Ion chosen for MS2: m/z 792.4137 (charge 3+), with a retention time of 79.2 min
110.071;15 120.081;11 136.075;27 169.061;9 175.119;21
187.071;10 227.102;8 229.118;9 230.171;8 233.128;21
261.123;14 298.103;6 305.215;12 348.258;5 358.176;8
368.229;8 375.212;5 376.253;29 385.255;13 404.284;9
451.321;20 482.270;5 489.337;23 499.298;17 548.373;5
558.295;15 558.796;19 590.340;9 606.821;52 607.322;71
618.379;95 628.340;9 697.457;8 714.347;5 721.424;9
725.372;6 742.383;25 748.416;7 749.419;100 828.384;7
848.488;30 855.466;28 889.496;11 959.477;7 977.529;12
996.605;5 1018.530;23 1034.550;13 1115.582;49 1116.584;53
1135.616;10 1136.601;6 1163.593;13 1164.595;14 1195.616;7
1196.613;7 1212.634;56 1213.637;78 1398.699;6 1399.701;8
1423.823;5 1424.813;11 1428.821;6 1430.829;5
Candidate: [+304.2071]-AIEMVEGEPPYLNENPLR
P(correct): 0.99
Chemical formula: C99[13C]7H168N24[15N]2O33S
Calculated mass: 2374.2163 Da
Error: +1.2 ppm
Bond coverage: 16 of 17
Stretches of unproven order: P16-L17
Annotation: 749.419 b4, 618.379 b3, 1213.637 y10+i, 607.322 y10(2+)+i, 1212.634 y10, 1116.584 y9+i, 606.821 y10(2+), 1115.582 y9, 848.488 b5, 376.253 b1, 855.466 y7, 136.075 imm Y, 742.383 y6, 489.337 b2, 1018.530 y8, 233.128 PY-CO internal, 175.119 y1, 558.796 y9(2+)+i, 499.298 y4, 558.295 y9(2+), 261.123 PY internal, 1164.595 b8+i, 385.255 y3, 1163.593 b8, 1034.550 b7, 977.529 b6, 305.215 whole tag, 187.071 EG internal, 229.118 VE internal, 721.424 a4, 169.061 EG-H2O internal, 628.340 y5, 1399.701 y12+i, 358.176 PPY internal, 368.229 y3-NH3, 227.102 EP internal, 1196.613 y10-NH3+i, 1195.616 y10-NH3, 1398.699 y12, 348.258 a1, 482.270 y4-NH3, 714.347 PPYLNE internal

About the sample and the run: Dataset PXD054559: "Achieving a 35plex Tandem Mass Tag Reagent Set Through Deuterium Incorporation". Species of origin: Homo sapiens. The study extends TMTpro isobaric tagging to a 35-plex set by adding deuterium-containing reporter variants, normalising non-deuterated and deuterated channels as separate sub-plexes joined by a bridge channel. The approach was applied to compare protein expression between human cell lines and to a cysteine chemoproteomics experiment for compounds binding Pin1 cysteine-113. Sample conditions: material: cells. The digestion used trypsin. The data were collected using HCD fragmentation.